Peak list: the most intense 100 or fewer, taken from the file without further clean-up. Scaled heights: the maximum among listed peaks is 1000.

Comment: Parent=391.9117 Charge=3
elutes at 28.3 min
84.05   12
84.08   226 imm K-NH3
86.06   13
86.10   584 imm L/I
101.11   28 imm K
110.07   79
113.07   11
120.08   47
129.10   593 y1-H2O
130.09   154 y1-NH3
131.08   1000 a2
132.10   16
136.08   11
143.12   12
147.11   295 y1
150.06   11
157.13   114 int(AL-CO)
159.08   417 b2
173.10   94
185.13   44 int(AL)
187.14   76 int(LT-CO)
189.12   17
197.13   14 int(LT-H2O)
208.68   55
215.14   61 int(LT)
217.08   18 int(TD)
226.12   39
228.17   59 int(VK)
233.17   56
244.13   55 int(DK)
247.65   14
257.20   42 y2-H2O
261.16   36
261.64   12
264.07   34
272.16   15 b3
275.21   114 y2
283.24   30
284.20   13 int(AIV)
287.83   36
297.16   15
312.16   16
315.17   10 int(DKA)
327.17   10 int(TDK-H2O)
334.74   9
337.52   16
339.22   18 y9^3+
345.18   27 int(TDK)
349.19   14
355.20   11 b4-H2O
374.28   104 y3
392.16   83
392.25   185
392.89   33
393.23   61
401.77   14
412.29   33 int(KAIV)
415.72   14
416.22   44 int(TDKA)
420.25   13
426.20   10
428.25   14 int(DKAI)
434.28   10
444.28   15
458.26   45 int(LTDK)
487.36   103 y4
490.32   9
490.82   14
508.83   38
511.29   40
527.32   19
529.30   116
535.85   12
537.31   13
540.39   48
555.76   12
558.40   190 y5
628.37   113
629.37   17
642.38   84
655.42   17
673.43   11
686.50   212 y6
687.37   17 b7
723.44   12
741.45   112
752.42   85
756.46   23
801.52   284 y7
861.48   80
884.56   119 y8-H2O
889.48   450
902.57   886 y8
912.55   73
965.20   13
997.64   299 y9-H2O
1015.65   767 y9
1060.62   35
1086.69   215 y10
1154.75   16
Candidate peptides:
- SALTDKAIVKK | 99%
Modified residues: none
Molecular formula: C52H96N14O16
Error: +0.3 ppm
Intensity explained: 74%
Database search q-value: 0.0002
Source protein: Phospholipase A and acyltransferase 3 (PLAAT3, P53816)
Location: 52-62
Protein's organism: Homo sapiens
Order not fixed by the main ion series: none

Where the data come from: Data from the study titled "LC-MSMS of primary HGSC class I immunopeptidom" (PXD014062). The biological material was derived from Homo sapiens. The sample: material: ovarian tumor tissue; clinical group: high-grade serous ovarian carcinoma; extract: MHC class I immunoprecipitated peptides (W6/32). The workflow contained no protease digestion step. Analysis was carried out on Q Exactive HF.